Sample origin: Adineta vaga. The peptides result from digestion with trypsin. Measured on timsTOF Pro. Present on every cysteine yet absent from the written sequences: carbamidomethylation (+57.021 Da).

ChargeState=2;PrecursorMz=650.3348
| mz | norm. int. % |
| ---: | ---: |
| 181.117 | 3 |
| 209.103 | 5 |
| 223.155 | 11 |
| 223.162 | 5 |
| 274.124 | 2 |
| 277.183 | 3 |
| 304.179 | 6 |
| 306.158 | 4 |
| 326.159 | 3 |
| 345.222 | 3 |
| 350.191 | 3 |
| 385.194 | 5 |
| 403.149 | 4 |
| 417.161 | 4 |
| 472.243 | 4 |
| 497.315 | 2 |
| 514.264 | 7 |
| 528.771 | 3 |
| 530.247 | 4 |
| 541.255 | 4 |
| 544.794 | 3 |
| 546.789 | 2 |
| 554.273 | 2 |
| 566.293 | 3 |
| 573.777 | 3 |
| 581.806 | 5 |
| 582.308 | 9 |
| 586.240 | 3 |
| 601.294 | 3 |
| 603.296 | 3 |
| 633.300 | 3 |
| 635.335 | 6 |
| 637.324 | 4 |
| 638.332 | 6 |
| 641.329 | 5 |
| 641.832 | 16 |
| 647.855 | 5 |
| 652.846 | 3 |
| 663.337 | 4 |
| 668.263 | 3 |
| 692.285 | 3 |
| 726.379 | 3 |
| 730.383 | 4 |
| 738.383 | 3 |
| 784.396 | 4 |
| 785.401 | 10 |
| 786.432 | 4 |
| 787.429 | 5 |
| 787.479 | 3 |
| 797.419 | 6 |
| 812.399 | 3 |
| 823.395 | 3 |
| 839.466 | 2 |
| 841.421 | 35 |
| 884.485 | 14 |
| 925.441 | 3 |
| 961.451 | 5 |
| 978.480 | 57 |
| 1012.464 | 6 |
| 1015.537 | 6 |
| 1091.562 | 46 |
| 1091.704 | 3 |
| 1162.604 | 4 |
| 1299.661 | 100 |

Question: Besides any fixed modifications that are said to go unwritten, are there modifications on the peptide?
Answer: Nope.

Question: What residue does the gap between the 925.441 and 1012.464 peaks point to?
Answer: A residue mass of 87.032, that of serine (S), matches the observed gap of 87.023.

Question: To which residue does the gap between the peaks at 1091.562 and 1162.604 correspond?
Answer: Gap 71.042: alanine (A), residue mass 71.037.

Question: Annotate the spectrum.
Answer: 1299.661 = prec; 978.480 = y8; 1091.562 = y9; 841.421 = y7; 304.179 = b3-H2O; 1012.464 = b9; 961.451 = y8-NH3; 581.806 = y10²⁺; 209.103 = b2; 641.329 = prec-H2O²⁺; 663.337 = b6; 637.324 = y5; 1162.604 = y10; 784.396 = y6; 925.441 = b8; 554.273 = b10-H2O²⁺

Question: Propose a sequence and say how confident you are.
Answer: HALHGFFDSLR
Chance of being right: 0.99

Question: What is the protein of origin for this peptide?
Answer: Uncharacterized protein (EDS130_LOCUS10637, A0A814AU39, Adineta ricciae), residues 195 to 205 (shared; other genes: 10).